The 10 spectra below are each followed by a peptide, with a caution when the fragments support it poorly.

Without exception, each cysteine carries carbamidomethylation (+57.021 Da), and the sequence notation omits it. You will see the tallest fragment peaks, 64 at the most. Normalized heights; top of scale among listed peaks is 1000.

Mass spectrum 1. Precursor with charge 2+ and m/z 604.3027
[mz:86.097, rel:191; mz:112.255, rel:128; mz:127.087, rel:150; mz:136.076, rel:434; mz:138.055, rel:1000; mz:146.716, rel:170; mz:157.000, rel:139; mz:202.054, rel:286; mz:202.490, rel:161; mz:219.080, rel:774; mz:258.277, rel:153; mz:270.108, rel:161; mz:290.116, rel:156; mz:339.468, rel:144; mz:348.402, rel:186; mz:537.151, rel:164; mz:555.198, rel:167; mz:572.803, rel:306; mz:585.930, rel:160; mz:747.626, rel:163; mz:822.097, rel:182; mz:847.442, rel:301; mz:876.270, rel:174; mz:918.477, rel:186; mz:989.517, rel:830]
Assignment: AM(ox)AANDTTGLVK (confidence 0.90)
Error: -0.5 ppm; Intensity explained: 36%; Protein match: Dihydrolipoyl dehydrogenase (lpdG, Q9I3D1)
What each peak is:
mz,ion
847.442,y(8)+
918.477,y(9)+
989.517,y(10)+
219.080,b(2)+
290.116,b(3)+
86.097,imm. L/I

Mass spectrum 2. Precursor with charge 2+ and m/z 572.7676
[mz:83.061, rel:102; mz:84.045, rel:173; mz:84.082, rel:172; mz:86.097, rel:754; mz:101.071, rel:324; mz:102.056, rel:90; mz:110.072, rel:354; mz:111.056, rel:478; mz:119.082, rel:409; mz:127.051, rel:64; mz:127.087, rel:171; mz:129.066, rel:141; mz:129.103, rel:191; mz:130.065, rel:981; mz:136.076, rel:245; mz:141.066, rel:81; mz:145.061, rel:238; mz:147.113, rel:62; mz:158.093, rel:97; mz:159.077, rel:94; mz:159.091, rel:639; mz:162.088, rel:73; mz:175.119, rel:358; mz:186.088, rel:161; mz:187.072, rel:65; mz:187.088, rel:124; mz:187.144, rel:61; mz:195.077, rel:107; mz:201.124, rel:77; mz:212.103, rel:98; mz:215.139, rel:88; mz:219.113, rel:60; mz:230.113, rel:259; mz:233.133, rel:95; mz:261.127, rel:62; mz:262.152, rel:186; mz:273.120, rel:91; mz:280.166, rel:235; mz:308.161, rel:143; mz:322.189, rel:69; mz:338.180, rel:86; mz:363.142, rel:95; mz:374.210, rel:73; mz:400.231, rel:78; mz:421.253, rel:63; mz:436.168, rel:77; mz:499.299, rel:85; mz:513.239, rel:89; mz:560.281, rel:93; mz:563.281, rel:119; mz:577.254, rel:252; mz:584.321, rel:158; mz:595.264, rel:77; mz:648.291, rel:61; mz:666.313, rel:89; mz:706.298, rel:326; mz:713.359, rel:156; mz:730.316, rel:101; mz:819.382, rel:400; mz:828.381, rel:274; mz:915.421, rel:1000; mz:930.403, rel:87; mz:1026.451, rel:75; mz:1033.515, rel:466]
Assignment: TQSDEYVFR (confidence 0.99)
Error: +0.9 ppm; Intensity explained: 28%; Protein match: Cytochrome c551 peroxidase (ccpA, P14532)
What each peak is:
mz,ion
175.119,y(1)+
322.189,y(2)+
421.253,y(3)+
584.321,y(4)+
713.359,y(5)+
828.381,y(6)+
915.421,y(7)+
230.113,b(2)+
158.093,y(1)-NH3+
1026.451,y(8)-NH3+
513.239,y(8)-H2O++
212.103,b(2)-H2O+
84.045,imm. E-H2O
101.071,imm. Q
102.056,imm. E
136.076,imm. Y

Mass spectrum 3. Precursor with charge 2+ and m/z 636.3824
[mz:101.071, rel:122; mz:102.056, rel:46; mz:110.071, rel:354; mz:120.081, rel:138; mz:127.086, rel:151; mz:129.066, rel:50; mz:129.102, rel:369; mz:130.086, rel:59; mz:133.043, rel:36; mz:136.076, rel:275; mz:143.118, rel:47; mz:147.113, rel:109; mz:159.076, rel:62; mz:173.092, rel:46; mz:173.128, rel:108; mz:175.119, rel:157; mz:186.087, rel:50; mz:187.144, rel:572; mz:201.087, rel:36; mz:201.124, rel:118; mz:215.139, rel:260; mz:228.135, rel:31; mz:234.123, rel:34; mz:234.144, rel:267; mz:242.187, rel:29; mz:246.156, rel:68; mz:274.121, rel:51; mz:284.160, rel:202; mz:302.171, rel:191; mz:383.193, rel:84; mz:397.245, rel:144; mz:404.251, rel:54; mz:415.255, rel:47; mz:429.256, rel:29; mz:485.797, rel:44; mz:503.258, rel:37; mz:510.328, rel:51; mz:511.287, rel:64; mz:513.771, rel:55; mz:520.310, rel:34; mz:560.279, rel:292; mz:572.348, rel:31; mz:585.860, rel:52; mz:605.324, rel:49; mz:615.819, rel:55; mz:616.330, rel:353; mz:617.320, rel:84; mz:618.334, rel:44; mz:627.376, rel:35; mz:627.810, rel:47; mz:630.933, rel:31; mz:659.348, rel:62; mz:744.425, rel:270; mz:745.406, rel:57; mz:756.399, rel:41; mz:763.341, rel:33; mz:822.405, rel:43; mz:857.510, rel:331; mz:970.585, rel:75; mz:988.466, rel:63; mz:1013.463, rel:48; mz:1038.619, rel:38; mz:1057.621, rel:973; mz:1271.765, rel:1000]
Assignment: TLSIIKPDAVSK (confidence 0.99)
Error: +0.5 ppm; Intensity explained: 56%; Protein match: Nucleoside diphosphate kinase (ndk, Q59636)
What each peak is:
mz,ion
147.113,y(1)+
234.144,y(2)+
404.251,y(4)+
616.330,y(6)+
744.425,y(7)+
857.510,y(8)+
429.256,y(8)++
970.585,y(9)+
485.797,y(9)++
1057.621,y(10)+
585.860,y(11)++
215.139,b(2)+
302.171,b(3)+
415.255,b(4)+
1038.619,b(10)+
129.102,y(1)-H2O+
130.086,y(1)-NH3+
520.310,y(10)-H2O++
284.160,b(3)-H2O+
397.245,b(4)-H2O+
510.328,b(5)-H2O+
187.144,a(2)+
627.376,precursor-H2O++
173.128,internal LS-CO
201.124,internal LS
242.187,internal IK
383.193,internal PDAV

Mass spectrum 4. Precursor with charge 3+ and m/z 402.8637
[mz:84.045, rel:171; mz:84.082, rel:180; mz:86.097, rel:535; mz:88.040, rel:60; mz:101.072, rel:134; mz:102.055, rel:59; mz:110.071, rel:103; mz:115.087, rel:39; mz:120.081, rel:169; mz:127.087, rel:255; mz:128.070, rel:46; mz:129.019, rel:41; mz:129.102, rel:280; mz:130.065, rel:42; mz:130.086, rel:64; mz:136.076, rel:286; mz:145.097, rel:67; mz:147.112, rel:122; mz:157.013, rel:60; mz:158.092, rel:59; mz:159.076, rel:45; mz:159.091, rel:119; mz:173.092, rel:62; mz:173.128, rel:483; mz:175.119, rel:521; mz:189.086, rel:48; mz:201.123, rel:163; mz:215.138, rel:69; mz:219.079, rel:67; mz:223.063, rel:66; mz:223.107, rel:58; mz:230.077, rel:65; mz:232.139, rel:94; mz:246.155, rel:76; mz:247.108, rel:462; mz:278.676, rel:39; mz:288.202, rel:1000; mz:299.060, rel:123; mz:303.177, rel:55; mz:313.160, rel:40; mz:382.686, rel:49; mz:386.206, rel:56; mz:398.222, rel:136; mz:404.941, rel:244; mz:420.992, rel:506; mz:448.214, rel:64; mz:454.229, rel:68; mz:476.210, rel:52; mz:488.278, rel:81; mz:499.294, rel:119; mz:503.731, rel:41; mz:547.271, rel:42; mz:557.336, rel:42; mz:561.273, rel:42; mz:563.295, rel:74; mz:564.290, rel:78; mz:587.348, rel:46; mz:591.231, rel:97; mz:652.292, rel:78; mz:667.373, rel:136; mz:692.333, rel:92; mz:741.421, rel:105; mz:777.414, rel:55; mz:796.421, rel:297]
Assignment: TVWTKDEDGR (confidence 0.98)
Error: +1.3 ppm; Intensity explained: 23%; Protein match: Aconitate hydratase A (acnA, Q9I3F5)
What each peak is:
mz,ion
175.119,y(1)+
232.139,y(2)+
476.210,y(4)+
591.231,y(5)+
503.731,y(8)++
201.123,b(2)+
158.092,y(1)-NH3+
173.128,a(2)+
84.045,imm. E-H2O
84.082,imm. K-NH3
88.040,imm. D
102.055,imm. E
159.091,imm. W

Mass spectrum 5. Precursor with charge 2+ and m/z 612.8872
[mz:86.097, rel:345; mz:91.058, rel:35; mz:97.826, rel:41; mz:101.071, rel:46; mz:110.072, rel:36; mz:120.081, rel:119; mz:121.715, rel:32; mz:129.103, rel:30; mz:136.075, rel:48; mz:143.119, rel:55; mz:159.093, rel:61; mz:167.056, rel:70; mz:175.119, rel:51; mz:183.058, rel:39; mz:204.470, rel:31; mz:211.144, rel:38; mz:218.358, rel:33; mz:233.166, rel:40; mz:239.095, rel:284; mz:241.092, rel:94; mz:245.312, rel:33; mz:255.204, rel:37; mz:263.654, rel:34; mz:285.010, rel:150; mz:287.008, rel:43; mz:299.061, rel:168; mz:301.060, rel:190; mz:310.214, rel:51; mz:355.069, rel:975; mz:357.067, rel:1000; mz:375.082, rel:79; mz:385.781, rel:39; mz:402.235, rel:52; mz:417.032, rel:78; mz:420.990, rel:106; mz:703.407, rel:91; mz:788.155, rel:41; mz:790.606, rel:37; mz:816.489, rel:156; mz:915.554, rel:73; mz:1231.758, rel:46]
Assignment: VPIVITSLGAVR (confidence 0.90)
Error: -0.3 ppm; Intensity explained: 15%
What each peak is:
mz,ion
175.119,y(1)+
703.407,y(7)+
816.489,y(8)+
915.554,y(9)+
310.214,b(3)+
86.097,imm. L/I

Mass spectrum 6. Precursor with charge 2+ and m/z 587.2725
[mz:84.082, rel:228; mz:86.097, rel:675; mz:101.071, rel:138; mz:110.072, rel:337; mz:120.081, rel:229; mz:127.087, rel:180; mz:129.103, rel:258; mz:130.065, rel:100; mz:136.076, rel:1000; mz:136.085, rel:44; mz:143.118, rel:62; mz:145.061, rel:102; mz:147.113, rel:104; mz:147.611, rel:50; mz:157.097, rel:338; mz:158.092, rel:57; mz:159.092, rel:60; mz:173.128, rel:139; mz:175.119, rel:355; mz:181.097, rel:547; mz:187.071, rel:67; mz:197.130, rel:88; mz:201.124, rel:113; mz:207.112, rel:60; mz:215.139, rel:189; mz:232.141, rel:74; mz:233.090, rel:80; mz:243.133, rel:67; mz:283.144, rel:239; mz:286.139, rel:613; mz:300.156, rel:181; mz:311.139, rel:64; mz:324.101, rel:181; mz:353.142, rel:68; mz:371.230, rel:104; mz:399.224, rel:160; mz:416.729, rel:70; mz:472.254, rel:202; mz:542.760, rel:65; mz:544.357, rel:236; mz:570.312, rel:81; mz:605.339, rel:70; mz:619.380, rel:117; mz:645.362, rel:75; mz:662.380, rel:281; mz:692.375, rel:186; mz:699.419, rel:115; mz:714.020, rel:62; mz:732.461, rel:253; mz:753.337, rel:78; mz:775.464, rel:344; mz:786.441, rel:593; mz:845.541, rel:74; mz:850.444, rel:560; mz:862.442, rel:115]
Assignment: YCSASIM(ox)LGR (confidence 0.99)
Error: -1.2 ppm; Intensity explained: 35%; Protein match: OsmC family protein (ALP65_02150, O05133)
What each peak is:
mz,ion
175.119,y(1)+
232.141,y(2)+
605.339,y(5)+
692.375,y(6)+
850.444,y(8)+
324.101,b(2)+
158.092,y(1)-NH3+
699.419,y(7)-CH4SO+
786.441,y(8)-CH4SO+
86.097,imm. L/I
136.076,imm. Y

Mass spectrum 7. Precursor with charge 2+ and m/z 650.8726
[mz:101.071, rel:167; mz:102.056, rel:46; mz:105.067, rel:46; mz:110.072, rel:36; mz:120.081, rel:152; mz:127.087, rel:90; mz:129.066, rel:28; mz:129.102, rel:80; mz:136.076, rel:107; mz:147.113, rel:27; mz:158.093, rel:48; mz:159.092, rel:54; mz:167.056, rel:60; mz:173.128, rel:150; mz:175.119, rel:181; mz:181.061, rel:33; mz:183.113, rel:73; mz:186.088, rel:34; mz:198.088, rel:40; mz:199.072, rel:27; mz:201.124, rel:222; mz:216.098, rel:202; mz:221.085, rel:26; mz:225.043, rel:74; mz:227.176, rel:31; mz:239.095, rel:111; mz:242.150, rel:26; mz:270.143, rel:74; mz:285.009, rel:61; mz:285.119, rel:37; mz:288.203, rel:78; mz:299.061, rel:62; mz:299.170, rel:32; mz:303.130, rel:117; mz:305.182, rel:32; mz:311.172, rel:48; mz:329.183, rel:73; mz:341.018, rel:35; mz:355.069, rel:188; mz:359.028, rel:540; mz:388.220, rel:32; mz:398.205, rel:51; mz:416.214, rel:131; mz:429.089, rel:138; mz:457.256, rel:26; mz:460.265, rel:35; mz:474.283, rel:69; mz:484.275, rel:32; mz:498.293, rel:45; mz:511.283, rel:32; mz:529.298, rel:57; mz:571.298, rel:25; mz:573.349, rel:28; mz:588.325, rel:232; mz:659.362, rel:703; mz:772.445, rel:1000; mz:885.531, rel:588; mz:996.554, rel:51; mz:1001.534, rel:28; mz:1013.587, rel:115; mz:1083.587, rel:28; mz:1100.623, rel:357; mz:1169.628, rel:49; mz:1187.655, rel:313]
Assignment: ISSQLLANWLR (confidence 0.99)
Error: +0.6 ppm; Intensity explained: 71%; Protein match: Malate synthase G (glcB, Q9I636)
What each peak is:
mz,ion
175.119,y(1)+
288.203,y(2)+
474.283,y(3)+
588.325,y(4)+
659.362,y(5)+
772.445,y(6)+
885.531,y(7)+
1013.587,y(8)+
1100.623,y(9)+
1187.655,y(10)+
201.124,b(2)+
416.214,b(4)+
529.298,b(5)+
158.093,y(1)-NH3+
457.256,y(3)-NH3+
571.298,y(4)-NH3+
996.554,y(8)-NH3+
1083.587,y(9)-NH3+
183.113,b(2)-H2O+
270.143,b(3)-H2O+
398.205,b(4)-H2O+
511.283,b(5)-H2O+
173.128,a(2)+
388.220,a(4)+
186.088,internal AN
198.088,internal SQ-H2O
216.098,internal SQ
227.176,internal LL
242.150,internal QL
285.119,internal SSQ-H2O
299.170,internal LAN
303.130,internal SSQ
311.172,internal SQL-H2O
329.183,internal SQL
101.071,imm. Q
159.092,imm. W

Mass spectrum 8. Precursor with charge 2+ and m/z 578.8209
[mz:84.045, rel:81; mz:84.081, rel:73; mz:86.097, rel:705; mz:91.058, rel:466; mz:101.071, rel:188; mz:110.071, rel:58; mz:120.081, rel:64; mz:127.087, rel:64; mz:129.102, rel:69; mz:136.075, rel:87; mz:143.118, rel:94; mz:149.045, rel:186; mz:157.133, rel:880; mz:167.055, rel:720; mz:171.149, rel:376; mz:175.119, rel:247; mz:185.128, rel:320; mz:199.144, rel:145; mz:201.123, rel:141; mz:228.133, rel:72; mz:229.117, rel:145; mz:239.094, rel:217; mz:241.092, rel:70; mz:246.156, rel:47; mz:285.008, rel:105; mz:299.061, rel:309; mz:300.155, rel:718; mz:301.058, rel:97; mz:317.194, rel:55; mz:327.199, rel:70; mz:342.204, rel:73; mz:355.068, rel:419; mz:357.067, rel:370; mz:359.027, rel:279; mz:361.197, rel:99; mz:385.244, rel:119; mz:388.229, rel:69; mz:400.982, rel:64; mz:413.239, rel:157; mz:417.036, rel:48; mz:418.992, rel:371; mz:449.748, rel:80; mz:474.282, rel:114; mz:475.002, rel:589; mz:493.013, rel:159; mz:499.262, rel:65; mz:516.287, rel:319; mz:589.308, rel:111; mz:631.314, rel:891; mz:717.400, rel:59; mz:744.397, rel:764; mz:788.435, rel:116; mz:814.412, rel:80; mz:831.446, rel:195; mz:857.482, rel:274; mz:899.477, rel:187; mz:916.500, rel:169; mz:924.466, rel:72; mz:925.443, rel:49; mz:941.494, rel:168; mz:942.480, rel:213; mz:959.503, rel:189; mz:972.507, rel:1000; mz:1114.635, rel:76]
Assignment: AIDLIDQAAAR (confidence 0.70) or AIDLLDQAAAR (confidence 0.25)
What each peak is (top candidate):
mz,ion
175.119,y(1)+
246.156,y(2)+
317.194,y(3)+
388.229,y(4)+
516.287,y(5)+
631.314,y(6)+
744.397,y(7)+
857.482,y(8)+
972.507,y(9)+
185.128,b(2)+
300.155,b(3)+
413.239,b(4)+
499.262,y(5)-NH3+
157.133,a(2)+
385.244,a(4)+
201.123,internal ID-CO
229.117,internal ID
342.204,internal IDL
84.045,imm. Q-NH3
86.097,imm. L/I
101.071,imm. Q

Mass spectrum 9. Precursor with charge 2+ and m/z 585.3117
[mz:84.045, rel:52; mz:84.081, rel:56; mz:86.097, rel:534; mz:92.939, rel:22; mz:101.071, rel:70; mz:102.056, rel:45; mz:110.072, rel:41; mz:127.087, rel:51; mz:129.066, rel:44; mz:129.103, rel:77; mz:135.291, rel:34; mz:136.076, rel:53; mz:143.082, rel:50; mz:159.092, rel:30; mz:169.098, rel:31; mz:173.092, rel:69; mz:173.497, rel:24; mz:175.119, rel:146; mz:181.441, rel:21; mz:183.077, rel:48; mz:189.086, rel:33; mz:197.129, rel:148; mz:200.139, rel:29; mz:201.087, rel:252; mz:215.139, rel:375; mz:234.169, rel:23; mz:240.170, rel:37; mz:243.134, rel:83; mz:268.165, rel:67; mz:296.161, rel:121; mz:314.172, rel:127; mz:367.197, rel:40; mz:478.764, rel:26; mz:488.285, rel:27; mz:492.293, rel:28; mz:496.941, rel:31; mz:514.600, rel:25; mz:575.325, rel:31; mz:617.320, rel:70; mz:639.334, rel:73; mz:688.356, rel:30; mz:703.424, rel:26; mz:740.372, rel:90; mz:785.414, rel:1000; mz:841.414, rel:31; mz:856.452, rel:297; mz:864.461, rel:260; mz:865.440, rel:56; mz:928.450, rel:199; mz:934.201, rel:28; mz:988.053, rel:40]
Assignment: EAIAPAEAIER (confidence 0.99)
Error: +0.0 ppm; Intensity explained: 64%; Protein match: Hydrogen cyanide synthase subunit HcnB (hcnB, Q9I1S2)
What each peak is:
mz,ion
175.119,y(1)+
488.285,y(4)+
617.320,y(5)+
688.356,y(6)+
785.414,y(7)+
856.452,y(8)+
201.087,b(2)+
314.172,b(3)+
183.077,b(2)-H2O+
296.161,b(3)-H2O+
367.197,b(4)-H2O+
102.056,a(1)+
173.092,a(2)+
169.098,internal AP
215.139,internal IE-CO
243.134,internal IE
84.045,imm. E-H2O
86.097,imm. L/I

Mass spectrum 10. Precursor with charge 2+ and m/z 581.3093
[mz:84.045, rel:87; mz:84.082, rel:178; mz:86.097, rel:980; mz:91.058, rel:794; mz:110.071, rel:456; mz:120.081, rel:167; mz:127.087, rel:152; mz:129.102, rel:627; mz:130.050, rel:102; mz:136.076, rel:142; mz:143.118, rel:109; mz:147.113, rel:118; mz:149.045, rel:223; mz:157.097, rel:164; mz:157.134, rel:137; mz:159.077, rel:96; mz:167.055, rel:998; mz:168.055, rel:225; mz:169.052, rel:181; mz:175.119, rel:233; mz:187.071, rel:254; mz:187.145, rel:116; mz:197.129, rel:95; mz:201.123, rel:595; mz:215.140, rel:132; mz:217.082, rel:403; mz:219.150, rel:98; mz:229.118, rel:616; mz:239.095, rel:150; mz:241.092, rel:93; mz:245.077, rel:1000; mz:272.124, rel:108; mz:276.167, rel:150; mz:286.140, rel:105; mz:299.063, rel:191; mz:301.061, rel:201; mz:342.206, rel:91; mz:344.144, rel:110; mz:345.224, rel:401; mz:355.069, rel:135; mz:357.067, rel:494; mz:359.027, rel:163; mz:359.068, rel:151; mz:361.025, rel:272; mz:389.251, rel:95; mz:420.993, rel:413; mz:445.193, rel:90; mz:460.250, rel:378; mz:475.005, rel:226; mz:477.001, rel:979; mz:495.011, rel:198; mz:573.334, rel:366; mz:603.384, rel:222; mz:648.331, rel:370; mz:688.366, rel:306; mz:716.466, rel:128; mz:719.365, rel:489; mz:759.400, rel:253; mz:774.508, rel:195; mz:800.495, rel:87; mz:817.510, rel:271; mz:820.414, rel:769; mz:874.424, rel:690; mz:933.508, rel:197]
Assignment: DLLTASSEVAR (confidence 0.99)
Error: +0.3 ppm; Intensity explained: 25%; Protein match: Histidine ammonia-lyase (hutH, Q9HU85)
What each peak is:
mz,ion
175.119,y(1)+
345.224,y(3)+
648.331,y(6)+
719.365,y(7)+
820.414,y(8)+
933.508,y(9)+
229.118,b(2)+
342.206,b(3)+
201.123,a(2)+
84.045,imm. E-H2O
86.097,imm. L/I

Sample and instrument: Sample species: Pseudomonas aeruginosa BWHPSA046. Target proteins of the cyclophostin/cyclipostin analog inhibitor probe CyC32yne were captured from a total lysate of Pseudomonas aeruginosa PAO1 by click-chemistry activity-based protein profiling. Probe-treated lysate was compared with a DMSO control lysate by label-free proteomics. Digestion enzyme: trypsin. Data were collected on Q Exactive Plus. Fragment peaks have been charge-reduced to 1+ wherever their charge could be determined.